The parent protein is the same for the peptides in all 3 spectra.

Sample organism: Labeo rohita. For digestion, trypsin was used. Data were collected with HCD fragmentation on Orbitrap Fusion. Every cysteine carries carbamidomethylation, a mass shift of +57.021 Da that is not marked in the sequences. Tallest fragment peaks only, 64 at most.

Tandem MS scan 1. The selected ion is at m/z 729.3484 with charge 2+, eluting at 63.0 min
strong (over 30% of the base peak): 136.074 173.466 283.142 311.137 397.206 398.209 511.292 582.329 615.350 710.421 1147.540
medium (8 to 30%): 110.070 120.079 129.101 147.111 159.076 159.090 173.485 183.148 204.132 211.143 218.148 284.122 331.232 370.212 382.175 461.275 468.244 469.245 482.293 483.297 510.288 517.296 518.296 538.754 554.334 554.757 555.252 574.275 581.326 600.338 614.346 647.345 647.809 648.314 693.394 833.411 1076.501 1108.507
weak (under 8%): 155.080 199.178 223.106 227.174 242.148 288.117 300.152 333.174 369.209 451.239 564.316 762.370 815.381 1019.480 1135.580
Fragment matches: 283.142 [a2+], 136.074 [Imm-Y], 1147.540 [y10+], 311.137 [b2+], 833.411 [y7+], 129.101 [y1-H2O+], 1076.501 [y9+], 120.079 [Imm-F], 204.132 [y2+], 147.111 [y1+], 574.275 [y10++], 159.090 [Imm-W], 648.314 [y11++ iso1], 382.175 [b3+], 647.809 [y11++], 647.345 [y5+], 538.754 [y9++], 1019.480 [y8+], 333.174 [y3+], 762.370 [y6+]
Putative peptide: YFAGWADKWEGK
Probability: 0.99

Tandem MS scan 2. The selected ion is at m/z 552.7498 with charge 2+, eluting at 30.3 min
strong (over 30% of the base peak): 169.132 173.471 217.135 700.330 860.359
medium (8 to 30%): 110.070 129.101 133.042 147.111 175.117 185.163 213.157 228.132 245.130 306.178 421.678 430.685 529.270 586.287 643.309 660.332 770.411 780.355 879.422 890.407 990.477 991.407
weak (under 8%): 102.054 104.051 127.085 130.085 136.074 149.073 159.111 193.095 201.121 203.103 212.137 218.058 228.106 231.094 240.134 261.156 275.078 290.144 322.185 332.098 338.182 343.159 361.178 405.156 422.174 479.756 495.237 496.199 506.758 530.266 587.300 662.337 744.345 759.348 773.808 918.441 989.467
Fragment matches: 860.359 [y9+], 700.330 [y8+], 217.135 [a2+], 175.117 [y1+], 133.042 [Imm-C(cam)], 430.685 [y9++], 643.309 [y7+], 529.270 [y5+], 245.130 [b2+], 991.407 [y10+], 586.287 [y6+], 421.678 [y9-H2O++], 422.174 [y9-NH3++], 290.144 [y2+], 361.178 [y3+], 275.078 [internal CGG], 496.199 [y10++], 218.058 [internal CG], 332.098 [internal CGGG], 240.134 [internal PAA], 104.051 [Imm-M], 405.156 [b3+]
Putative peptide: LMCGGGPAADR
Probability: 0.99

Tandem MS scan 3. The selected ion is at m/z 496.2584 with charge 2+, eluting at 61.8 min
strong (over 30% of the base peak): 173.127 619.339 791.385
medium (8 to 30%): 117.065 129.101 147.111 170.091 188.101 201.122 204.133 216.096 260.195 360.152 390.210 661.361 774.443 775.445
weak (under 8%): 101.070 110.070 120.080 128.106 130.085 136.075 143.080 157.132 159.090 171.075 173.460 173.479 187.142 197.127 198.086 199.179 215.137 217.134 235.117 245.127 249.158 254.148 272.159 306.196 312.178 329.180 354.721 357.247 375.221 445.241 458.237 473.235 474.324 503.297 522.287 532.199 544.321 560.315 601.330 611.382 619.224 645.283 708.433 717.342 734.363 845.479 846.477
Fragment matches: 173.127 [a2+], 619.339 [y5+], 791.385 [y7+], 360.152 [internal DPF], 201.122 [b2+], 260.195 [y2+], 129.101 [y1-H2O+], 147.111 [y1+], 375.221 [y3+], 130.085 [y1-NH3+], 473.235 [internal PFDL], 601.330 [y5-H2O+], 717.342 [y6-NH3+], 120.080 [Imm-F], 522.287 [y4+], 245.127 [internal PF], 734.363 [y6+]
Putative peptide: TVGDPFDLK
Probability: 0.99

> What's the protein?
Aldehyde dehydrogenase, mitochondrial (H4Q32_002220, A0ABQ8MNG5).

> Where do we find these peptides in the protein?
YFAGWADKWEGK (147-158), TVGDPFDLK (346-354), LMCGGGPAADR (383-393).

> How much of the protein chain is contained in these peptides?
The sequence coverage is 32 of 505 residues, equal to 6%.